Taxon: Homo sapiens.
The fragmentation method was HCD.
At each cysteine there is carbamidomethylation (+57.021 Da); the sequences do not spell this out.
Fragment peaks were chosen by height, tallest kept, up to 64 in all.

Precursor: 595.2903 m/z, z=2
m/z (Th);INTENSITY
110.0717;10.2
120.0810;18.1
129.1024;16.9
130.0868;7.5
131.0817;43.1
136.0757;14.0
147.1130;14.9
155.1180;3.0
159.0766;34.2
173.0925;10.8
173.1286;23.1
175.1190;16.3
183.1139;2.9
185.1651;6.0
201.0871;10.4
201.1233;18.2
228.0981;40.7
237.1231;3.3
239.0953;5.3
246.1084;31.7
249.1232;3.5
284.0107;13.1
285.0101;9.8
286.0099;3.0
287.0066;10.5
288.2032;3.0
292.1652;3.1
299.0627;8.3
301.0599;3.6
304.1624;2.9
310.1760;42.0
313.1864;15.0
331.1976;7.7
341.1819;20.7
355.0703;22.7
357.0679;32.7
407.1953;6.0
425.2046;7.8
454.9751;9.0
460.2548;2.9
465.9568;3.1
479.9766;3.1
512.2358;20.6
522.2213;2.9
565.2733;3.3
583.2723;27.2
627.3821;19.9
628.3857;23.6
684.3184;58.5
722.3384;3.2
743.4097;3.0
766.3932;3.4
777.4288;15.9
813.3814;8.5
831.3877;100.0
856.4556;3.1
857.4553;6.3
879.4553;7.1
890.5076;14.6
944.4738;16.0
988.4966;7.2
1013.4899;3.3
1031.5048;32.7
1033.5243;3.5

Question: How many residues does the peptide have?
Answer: A total of 11 residues.

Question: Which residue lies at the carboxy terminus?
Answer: Residue: lysine (K).

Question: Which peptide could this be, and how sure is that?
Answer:
#1 SASLFTASDYK (0.99)

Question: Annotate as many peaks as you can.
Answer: y1 +K 147.1130, y2 +Y 310.1760, y3 +D 425.2046, y4 +S 512.2358, y5 +A 583.2723, y6 +T 684.3184, y7 +F 831.3877, y8 +L 944.4738, y9 +S 1031.5048, b2 +SA 159.0766, b3 +S 246.1084, y1-H2O 129.1024, y1-NH3 130.0868, y2-H2O 292.1652, y3-H2O 407.1953, y7-H2O 813.3814, y9-H2O 1013.4899, b3-H2O 228.0981, b4-H2O 341.1819, a2 131.0817, TA internal 173.0925, SL-CO internal 173.1286, SL-H2O internal 183.1139, SL internal 201.1233, FT internal 249.1232, immonium F 120.0810, immonium Y 136.0757